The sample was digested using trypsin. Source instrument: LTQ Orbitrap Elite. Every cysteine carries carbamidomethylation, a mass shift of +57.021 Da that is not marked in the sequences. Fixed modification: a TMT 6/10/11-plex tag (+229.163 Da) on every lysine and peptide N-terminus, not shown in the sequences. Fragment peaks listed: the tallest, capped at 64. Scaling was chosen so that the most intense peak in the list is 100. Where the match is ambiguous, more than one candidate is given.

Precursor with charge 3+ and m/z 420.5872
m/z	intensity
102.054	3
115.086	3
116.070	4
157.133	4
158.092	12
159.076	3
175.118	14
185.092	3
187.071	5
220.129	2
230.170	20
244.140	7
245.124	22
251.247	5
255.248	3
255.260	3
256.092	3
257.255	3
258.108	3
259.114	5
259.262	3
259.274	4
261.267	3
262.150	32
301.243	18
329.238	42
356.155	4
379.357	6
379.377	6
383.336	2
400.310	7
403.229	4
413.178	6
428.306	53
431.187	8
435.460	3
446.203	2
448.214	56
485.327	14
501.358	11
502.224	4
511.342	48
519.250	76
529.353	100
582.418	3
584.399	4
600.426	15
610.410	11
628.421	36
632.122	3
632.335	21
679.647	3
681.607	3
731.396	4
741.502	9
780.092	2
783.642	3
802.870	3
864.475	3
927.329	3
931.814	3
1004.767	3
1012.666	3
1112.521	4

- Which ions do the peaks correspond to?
  102.054 → E immonium
158.092 → y1-NH3
159.076 → internal GE-CO
175.118 → y1
187.071 → internal GE
230.170 → cleaved tag
244.140 → y2-H2O
245.124 → y2-NH3
258.108 → internal AGE
262.150 → y2
301.243 → a1
329.238 → b1
400.310 → a2
428.306 → b2
431.187 → y4-NH3
448.214 → y4
501.358 → a3
502.224 → y5-NH3
511.342 → b3-H2O
519.250 → y5
529.353 → b3
600.426 → a4
610.410 → b4-H2O
628.421 → b4
632.335 → y6
731.396 → y7
741.502 → b5

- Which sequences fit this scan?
    VVTVIAGESR, probability 0.99

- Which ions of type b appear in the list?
  b1, b2, b3, b4 and b5.